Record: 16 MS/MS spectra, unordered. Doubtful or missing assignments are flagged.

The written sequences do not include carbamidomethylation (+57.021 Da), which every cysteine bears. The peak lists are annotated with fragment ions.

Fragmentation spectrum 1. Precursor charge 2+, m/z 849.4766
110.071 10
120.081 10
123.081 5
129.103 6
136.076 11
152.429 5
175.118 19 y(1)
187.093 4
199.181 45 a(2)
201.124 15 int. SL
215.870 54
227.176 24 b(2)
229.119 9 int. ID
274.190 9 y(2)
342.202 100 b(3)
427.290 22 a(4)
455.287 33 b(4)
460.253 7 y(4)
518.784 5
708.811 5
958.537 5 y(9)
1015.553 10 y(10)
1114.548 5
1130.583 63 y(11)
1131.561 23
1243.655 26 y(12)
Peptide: LIDLIN(deam)GGSLQLGEVR
Conf.: 90%
Alternative assignments: -
Share of listed intensity explained: 73%
From protein: RNA helicase (LOC100823441, I1GLD2)
Taxon: Brachypodium distachyon
Neutral mass: 1696.939 Da

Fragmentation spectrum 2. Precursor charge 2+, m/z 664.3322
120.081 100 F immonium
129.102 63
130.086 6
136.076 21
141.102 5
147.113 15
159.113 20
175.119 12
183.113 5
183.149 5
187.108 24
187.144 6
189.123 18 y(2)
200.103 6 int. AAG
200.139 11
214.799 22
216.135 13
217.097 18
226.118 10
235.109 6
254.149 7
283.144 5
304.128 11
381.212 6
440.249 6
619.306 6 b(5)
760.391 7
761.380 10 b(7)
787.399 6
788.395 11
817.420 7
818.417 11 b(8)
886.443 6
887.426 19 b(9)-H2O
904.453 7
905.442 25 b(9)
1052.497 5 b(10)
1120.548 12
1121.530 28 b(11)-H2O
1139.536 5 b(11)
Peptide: KFVEN(deam)AAGSFSVA
Conf.: 80%
Alternative assignments: -
Neutral mass: 1326.650 Da

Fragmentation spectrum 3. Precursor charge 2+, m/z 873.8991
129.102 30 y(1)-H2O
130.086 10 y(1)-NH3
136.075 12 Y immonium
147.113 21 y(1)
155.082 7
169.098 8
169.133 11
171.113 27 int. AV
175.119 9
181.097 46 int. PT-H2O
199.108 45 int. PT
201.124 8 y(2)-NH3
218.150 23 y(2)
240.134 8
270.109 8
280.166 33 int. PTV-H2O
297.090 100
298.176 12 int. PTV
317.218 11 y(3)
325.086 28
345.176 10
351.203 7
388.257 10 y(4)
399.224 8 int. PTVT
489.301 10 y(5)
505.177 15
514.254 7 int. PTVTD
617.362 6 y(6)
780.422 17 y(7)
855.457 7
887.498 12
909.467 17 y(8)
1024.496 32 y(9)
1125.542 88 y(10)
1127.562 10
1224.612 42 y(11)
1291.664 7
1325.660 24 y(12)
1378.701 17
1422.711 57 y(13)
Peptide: CYPTVTDEYQTAVAK selected as M+1
Conf.: 90%
Alternative assignments: -
Share of listed intensity explained: 69%
From protein: L-ascorbate peroxidase (LOC100838967, I1GQU0)
Taxon: Brachypodium distachyon
Neutral mass: 1745.784 Da (M+1 peak)

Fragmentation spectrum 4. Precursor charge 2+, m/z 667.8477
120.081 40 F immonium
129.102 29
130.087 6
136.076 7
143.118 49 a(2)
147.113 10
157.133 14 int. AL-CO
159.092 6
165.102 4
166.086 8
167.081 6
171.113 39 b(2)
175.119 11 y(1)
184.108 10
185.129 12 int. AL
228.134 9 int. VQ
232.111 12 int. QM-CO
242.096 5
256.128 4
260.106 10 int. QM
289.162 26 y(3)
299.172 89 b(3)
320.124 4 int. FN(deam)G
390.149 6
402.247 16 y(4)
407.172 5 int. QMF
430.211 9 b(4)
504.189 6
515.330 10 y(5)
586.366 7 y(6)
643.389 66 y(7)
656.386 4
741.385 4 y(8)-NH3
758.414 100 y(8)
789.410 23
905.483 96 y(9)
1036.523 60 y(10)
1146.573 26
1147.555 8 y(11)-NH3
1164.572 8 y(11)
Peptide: AVQMFN(deam)GALLGGR
Conf.: 99%
Alternative assignments: -
Share of listed intensity explained: 82%
From protein: RRM domain-containing protein (LOC100839550, I1H3N2)
Taxon: Brachypodium distachyon
Neutral mass: 1333.681 Da

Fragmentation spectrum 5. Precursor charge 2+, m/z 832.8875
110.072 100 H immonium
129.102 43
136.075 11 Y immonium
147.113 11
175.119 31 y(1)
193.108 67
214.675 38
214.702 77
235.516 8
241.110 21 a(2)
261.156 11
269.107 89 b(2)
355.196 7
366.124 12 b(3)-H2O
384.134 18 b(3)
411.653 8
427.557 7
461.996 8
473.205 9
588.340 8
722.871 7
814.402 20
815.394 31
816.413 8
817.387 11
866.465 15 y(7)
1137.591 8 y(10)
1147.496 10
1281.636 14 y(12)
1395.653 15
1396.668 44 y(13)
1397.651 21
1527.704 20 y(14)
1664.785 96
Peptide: HMDGSGVN(deam)TYTLVNR
Conf.: 85%
Alternative assignments: -
Share of listed intensity explained: 42%
From protein: Catalase (LOC100826491, I1HA44)
Taxon: Brachypodium distachyon
Neutral mass: 1663.760 Da

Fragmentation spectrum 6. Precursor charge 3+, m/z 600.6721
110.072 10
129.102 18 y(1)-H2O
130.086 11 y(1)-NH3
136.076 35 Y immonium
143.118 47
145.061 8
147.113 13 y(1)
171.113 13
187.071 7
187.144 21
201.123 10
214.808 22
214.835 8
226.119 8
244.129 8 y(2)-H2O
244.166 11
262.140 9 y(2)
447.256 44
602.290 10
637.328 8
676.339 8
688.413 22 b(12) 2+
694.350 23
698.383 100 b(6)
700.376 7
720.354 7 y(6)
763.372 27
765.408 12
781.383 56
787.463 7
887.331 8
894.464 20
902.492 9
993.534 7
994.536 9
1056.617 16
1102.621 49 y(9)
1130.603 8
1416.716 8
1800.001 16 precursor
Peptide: ALRLEDLRIPPTYS(fo)K
Conf.: 40%
Alternative assignments: -
Neutral mass: 1798.994 Da

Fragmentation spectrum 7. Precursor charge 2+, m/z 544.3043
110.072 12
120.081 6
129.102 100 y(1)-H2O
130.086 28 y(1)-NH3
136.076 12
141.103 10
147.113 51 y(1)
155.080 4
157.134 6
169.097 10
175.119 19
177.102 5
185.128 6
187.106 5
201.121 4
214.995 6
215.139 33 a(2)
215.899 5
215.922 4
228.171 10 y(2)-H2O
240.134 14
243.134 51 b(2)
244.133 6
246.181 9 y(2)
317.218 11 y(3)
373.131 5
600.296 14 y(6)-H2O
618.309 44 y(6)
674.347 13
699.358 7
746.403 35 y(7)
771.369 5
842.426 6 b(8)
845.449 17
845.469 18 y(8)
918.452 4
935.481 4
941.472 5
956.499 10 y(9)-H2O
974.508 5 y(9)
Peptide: LEVKGEDAVK
Conf.: 99%
Alternative assignments: -
Share of listed intensity explained: 68%
From protein: Cysteine synthase (LOC100835065, I1IVG1)
Taxon: Brachypodium distachyon
Neutral mass: 1086.594 Da

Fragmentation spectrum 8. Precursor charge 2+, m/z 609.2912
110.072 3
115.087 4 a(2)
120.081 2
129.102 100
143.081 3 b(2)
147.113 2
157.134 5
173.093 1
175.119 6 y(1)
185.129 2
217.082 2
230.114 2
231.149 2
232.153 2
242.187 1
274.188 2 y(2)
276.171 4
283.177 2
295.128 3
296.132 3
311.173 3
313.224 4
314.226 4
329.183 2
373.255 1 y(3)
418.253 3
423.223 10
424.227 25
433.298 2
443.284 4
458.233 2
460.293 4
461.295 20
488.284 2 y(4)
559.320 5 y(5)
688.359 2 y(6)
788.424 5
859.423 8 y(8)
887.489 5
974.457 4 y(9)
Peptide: AATDGNEADVVR
Conf.: 90%
Alternative assignments: -
Share of listed intensity explained: 14%
From protein: ribose-5-phosphate isomerase (LOC100828827, I1GMM6)
Taxon: Brachypodium distachyon
Neutral mass: 1216.568 Da

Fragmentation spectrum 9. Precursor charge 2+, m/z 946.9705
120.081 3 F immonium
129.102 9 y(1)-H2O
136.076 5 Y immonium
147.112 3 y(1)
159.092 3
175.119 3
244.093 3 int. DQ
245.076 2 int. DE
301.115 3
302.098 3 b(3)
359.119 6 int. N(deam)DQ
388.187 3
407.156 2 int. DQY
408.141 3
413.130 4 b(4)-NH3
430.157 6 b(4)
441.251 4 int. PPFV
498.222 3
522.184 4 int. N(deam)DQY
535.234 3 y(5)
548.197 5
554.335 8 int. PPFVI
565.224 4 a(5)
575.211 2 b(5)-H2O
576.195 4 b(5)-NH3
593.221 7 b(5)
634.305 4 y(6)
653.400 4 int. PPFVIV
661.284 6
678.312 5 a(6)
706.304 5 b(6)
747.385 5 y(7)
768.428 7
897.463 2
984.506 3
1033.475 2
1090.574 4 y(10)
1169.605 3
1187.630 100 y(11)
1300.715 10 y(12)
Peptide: AN(deam)DQYLPPFVIVDESGK
Conf.: 85%
Alternative assignments: ANDQ(deam)YLPPFVIVDESGK [15%]
The site of the modification is ambiguous.
Share of listed intensity explained: 82%
Neutral mass: 1891.926 Da

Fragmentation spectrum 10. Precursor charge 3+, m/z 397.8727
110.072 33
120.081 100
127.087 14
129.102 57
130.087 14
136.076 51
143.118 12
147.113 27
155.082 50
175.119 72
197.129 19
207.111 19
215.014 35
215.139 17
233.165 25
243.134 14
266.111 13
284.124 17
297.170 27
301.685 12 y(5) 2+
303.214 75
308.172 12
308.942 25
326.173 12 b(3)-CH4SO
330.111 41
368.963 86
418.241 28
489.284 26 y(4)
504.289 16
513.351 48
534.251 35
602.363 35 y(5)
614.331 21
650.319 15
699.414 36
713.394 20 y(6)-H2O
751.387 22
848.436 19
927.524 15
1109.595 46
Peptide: M(ox)EIAELNRTV
Conf.: 40%
Alternative assignments: -
Neutral mass: 1190.596 Da

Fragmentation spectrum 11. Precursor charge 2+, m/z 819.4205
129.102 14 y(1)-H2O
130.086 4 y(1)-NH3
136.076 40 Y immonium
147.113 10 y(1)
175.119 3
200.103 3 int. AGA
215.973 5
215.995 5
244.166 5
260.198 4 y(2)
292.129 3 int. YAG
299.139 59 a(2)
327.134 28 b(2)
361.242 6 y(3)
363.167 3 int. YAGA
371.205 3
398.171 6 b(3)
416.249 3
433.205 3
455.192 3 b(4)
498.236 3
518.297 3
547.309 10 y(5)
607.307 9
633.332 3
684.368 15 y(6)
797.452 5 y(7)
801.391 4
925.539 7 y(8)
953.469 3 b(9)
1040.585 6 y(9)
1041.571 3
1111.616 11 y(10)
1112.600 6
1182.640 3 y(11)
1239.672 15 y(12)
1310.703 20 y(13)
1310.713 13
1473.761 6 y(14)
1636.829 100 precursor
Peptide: YYAGAADKIHGETLK selected as M+1
Conf.: 99%
Alternative assignments: -
Share of listed intensity explained: 84%
From protein: Aldehyde dehydrogenase 1 (LOC100832146, I1HP11)
Taxon: Brachypodium distachyon
Neutral mass: 1636.826 Da (M+1 peak)

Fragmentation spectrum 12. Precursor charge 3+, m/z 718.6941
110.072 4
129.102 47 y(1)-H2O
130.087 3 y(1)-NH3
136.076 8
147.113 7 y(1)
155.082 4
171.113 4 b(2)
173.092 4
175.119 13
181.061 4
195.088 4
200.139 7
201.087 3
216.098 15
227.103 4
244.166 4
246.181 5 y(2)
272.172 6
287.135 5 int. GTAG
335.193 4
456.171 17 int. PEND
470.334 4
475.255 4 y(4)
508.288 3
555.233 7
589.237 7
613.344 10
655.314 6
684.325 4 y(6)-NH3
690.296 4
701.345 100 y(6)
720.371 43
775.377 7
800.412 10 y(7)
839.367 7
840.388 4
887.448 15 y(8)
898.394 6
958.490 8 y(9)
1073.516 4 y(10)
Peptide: VAKPGVGTAGN(deam)GADASVPENDVK
Conf.: 90%
Alternative assignments: -
Share of listed intensity explained: 55%
From protein: RCC1-like domain-containing protein (LOC100838746, I1IXX2)
Taxon: Brachypodium distachyon
Neutral mass: 2153.060 Da

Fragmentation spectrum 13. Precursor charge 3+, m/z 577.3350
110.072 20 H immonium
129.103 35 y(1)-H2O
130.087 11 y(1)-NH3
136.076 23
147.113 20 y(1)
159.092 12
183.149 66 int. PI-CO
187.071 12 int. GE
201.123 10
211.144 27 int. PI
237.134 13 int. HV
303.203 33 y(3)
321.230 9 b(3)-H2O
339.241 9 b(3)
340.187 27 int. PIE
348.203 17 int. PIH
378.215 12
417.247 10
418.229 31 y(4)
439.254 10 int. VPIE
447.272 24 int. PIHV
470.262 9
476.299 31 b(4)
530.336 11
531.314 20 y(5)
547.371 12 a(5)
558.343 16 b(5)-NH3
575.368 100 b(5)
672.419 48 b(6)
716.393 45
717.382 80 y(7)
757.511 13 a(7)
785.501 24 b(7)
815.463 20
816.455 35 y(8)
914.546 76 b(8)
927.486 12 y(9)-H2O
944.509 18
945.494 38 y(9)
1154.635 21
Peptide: KPIHVPIEVGEIN(deam)GVK
Conf.: 85%
Alternative assignments: KPIHVPIEVGEINGVK selected as M+1 [10%]
The extra dalton could be deamidation or an isotope peak.
Share of listed intensity explained: 82%
From protein: Peptidase M16C associated domain-containing protein (LOC100836872, I1IEX5)
Taxon: Brachypodium distachyon
Neutral mass: 1728.983 Da

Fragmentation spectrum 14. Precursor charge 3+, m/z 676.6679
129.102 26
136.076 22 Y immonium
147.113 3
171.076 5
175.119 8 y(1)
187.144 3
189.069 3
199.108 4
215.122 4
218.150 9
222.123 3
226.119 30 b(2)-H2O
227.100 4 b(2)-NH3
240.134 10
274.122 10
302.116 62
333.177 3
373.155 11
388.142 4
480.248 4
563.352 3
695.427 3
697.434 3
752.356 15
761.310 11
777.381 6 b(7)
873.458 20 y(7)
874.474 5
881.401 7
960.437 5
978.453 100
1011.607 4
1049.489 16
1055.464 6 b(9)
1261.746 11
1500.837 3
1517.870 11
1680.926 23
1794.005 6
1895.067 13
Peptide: KDAAEYVYDVPGTWKER selected as M+1
Conf.: 90%
Alternative assignments: -
Share of listed intensity explained: 19%
From protein: PsbP C-terminal domain-containing protein (LOC100843794, I1I8E7)
Taxon: Brachypodium distachyon
Neutral mass: 2026.982 Da (M+1 peak)

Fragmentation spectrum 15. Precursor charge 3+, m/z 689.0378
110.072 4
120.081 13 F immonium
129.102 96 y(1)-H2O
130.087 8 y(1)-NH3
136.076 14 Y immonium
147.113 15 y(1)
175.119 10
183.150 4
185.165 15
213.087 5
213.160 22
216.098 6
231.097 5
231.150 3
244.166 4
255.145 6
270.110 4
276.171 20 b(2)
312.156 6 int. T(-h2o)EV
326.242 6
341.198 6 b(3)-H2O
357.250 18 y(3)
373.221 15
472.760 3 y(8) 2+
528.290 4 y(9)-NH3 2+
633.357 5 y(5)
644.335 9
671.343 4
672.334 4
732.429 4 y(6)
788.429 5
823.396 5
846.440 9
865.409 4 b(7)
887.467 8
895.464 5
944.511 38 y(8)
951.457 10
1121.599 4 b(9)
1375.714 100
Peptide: FKT(-h2o)EVYDKKPDVFEPLK
Conf.: 30%
Alternative assignments: FKTEVYD(-h2o)KKPDVFEPLK [5%]
The site of the modification is ambiguous.
Neutral mass: 2064.092 Da

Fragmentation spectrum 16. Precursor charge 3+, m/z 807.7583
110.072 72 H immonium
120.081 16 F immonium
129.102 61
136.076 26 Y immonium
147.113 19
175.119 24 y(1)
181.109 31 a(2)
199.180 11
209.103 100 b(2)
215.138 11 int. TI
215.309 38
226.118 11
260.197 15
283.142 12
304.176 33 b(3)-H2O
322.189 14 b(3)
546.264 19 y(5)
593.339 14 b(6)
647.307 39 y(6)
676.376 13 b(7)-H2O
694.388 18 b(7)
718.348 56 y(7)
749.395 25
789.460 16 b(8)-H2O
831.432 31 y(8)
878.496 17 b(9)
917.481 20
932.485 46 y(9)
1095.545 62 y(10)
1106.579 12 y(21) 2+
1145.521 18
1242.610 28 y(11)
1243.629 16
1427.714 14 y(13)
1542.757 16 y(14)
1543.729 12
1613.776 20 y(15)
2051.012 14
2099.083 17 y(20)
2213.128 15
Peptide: HALGTITIAN(deam)GKFYTLATGANER selected as M+1
Conf.: 90%
Alternative assignments: -
Share of listed intensity explained: 73%
From protein: PsbP C-terminal domain-containing protein (LOC100840391, A0A0Q3SFS4)
Taxon: Brachypodium distachyon
Neutral mass: 2420.253 Da (M+1 peak)

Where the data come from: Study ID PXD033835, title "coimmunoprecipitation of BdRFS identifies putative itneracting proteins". Sample: Brachypodium distachyon. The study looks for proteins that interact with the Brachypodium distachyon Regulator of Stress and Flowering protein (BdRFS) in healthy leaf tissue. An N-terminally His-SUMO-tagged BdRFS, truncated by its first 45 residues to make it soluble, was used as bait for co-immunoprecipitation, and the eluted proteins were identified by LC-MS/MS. Digested with trypsin. Source instrument: Q Exactive HF. The software merged each recognised isotope cluster into one peak at charge 1.